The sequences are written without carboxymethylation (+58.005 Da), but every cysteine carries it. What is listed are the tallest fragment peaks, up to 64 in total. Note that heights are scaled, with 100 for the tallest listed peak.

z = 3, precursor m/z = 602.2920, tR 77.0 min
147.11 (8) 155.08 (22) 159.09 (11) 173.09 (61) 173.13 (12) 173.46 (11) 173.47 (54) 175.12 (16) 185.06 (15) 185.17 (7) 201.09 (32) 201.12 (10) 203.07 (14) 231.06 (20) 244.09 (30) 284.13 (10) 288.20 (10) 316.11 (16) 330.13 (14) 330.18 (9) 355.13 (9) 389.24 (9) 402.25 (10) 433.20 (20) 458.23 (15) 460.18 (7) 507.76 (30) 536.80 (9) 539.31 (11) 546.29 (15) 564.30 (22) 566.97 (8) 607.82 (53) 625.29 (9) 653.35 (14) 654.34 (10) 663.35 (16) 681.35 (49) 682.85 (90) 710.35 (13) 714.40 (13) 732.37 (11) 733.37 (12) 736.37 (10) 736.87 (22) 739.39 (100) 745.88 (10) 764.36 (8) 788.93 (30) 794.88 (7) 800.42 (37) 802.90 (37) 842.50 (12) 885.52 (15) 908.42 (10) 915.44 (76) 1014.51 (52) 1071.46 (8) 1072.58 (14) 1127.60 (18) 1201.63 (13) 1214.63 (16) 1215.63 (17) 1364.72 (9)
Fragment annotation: 175.12 y(1) +R; 288.20 y(2) +I; 402.25 y(3) +N; 539.31 y(4) +H; 653.35 y(5) +N; 800.42 y(6) +F; 915.44 y(7) +D; 458.23 y(7)^2; 1014.51 y(8) +V; 507.76 y(8)^2; 1127.60 y(9) +L; 564.30 y(9)^2; 1214.63 y(10) +S; 607.82 y(10)^2; 681.35 y(11)^2 +F; 802.90 y(13)^2 +DQ; 201.09 b(2) +AE; 316.11 b(3) +D; 736.87 y(12)-NH3^2; 173.09 a(2); 173.13 internal SL-CO; 201.12 internal SL; 244.09 internal DQ; 1215.63 y(10)+i
Call: AEDQFSLVDFNHNIR
Conf.: almost certain
Lower-ranked matches: none found
Elemental formula: C79H117N23O26 | Calculated mass: 1803.8540 Da | Mass error: +0.1 ppm | Intensity explained: 49% | Precursor neutral mass: 1803.854 Da

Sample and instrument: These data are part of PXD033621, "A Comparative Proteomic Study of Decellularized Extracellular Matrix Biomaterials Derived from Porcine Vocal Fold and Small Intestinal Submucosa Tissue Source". The sample was obtained from Sus scrofa. The sample: material: vocal fold; treatment: decellularized. Proteolysis was carried out with trypsin. Spectra from Orbitrap Fusion.